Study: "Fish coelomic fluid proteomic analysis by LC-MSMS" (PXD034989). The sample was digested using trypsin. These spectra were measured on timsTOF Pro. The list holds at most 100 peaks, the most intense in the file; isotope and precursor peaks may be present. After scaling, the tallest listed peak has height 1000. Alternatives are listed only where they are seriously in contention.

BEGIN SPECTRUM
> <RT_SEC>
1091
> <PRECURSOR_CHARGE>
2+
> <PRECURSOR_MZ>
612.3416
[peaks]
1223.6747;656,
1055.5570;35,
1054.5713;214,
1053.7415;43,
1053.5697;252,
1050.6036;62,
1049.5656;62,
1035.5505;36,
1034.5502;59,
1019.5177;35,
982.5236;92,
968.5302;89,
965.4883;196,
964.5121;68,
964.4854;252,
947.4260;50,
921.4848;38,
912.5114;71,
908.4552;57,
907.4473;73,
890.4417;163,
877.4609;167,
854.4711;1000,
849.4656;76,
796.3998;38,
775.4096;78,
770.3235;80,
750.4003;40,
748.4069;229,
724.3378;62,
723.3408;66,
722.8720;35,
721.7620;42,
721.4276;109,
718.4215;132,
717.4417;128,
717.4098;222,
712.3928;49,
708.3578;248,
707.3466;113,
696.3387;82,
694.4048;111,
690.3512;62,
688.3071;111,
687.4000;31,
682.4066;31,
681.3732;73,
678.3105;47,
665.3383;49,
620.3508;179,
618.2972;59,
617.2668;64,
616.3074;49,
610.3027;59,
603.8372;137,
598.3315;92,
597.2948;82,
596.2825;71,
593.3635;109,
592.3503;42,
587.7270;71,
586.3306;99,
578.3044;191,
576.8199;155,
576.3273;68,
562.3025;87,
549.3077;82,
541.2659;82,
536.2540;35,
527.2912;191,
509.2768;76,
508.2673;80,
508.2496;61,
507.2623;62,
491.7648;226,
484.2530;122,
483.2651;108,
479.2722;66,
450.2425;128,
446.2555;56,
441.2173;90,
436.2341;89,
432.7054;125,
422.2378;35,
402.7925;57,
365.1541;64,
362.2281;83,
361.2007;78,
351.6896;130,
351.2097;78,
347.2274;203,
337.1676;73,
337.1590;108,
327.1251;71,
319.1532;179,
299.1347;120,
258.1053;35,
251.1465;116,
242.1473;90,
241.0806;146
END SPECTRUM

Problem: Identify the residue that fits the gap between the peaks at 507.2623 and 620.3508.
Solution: That is a gap of 113.0885, so it matches leucine or isoleucine (L/I) (residue mass 113.0841).

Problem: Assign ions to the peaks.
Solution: 347.2274 [y3], 717.4098 [y6], 854.4711 [y7], 982.5236 [y8], 491.7648 [y8 2+], 1053.5697 [y9], 527.2912 [y9 2+], 576.8199 [y10 2+], 242.1473 [b3], 507.2623 [b5], 620.3508 [b6], 748.4069 [b7], 877.4609 [b8], 964.4854 [b9], 586.3306 [y5-H2O], 964.5121 [y8-H2O], 483.2651 [y8-NH3 2+], 479.2722 [a5], 592.3503 [a6], 603.8372 [prec-NH3 2+], 1223.6747 [prec], 337.1590 [internal AQH], 450.2425 [internal AQHL], 508.2496 [internal HLQE], 965.4883 [b9 isotope], 1054.5713 [y9 isotope]

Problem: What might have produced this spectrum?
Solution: AVAQHLQESLK (99%)

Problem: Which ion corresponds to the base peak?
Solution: The signal at m/z 854.4711 corresponds to y7, namely the last 7 residues (HLQESLK), charge 1+.

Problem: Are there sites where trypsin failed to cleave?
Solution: None were missed.

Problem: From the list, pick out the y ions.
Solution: y3, y6, y7, y8, y9 and y10.